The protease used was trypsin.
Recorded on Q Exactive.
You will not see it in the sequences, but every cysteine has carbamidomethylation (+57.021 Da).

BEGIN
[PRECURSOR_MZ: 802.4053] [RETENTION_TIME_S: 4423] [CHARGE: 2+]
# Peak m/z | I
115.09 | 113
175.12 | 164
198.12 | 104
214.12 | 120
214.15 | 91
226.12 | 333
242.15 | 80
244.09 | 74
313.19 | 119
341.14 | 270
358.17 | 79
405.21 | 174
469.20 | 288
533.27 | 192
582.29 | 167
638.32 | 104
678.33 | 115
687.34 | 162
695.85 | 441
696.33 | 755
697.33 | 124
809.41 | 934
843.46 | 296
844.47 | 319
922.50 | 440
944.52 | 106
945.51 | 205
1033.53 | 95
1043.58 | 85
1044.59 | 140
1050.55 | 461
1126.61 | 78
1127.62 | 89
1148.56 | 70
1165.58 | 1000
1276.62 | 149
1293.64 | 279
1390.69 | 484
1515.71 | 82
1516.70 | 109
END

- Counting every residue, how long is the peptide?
  Peptide length = 13 residues.

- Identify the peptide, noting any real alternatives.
  - VNPQDQILYQTER [99%]

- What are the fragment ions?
  175.12 y1; 405.21 y3; 533.27 y4; 696.33 y5; 809.41 y6; 922.50 y7; 1050.55 y8; 1165.58 y9; 1293.64 y10; 1390.69 y11; 695.85 y11++; 214.12 b2; 1033.53 y8-NH3; 1148.56 y9-NH3; 1276.62 y10-NH3; 638.32 y10-H2O++; 687.34 y11-NH3++; 198.12 int PQ-CO; 214.15 int QI-CO; 226.12 int PQ; 242.15 int QI; 244.09 int QD; 341.14 int PQD; 469.20 int PQDQ; 582.29 int PQDQI

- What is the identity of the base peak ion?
  The identity of the m/z 1165.58 peak is y9: the last 9 residues (DQILYQTER), charge 1+.

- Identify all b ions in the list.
  b2.